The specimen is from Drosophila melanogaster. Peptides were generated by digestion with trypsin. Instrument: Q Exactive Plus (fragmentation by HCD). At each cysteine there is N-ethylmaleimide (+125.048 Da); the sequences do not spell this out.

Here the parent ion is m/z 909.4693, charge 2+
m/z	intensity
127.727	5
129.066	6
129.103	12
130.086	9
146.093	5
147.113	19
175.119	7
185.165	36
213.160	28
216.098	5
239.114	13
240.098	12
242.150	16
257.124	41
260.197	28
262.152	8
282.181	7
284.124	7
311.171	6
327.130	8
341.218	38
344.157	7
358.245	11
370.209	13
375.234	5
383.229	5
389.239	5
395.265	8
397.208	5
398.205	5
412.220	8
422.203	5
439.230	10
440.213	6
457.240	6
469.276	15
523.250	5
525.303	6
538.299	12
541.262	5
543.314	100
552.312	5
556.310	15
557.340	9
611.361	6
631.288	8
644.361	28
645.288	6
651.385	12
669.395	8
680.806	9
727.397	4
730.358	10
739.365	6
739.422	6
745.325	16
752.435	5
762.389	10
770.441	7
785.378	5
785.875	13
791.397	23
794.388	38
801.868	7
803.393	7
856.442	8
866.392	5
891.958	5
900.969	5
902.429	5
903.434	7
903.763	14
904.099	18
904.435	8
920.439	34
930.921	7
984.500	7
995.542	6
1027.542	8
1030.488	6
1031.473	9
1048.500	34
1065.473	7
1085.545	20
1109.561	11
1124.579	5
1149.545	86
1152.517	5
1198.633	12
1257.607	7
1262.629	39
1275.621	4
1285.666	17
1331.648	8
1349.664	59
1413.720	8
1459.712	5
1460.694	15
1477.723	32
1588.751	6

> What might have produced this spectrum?
VLQQSLTQEM(ox)TPGELK [99%]

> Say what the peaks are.
147.11,y1
260.20,y2
389.24,y3
543.31,y5
644.36,y6
791.40,y7
920.44,y8
1048.50,y9
1149.55,y10
1262.63,y11
1349.66,y12
1477.72,y13
739.37,y13++
803.39,y14++
213.16,b2
341.22,b3
469.28,b4
556.31,b5
669.40,b6
770.44,b7
1027.54,b9
1275.62,b11
129.10,y1-H2O
130.09,y1-NH3
525.30,y5-H2O
727.40,y7-CH4SO
856.44,y8-CH4SO
902.43,y8-H2O
984.50,y9-CH4SO
1030.49,y9-H2O
1031.47,y9-NH3
1085.55,y10-CH4SO
1198.63,y11-CH4SO
1285.67,y12-CH4SO
1331.65,y12-H2O
1413.72,y13-CH4SO
1459.71,y13-H2O
1460.69,y13-NH3
730.36,y13-H2O++
1588.75,y14-NH3
794.39,y14-H2O++
538.30,b5-H2O
651.39,b6-H2O
752.44,b7-H2O
1257.61,b11-H2O
185.17,a2
216.10,internal QS
242.15,internal LQ
257.12,internal QQ
284.12,internal PGE
344.16,internal QQS
370.21,internal LQQ
397.21,internal PGEL
457.24,internal LQQS

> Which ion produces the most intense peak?
Identity of m/z 543.314: y5 - the last 5 residues (PGELK), charge 1+.

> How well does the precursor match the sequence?
Computed m/z 909.4693, giving 0.0 ppm error.

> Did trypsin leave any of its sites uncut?
Count: 0.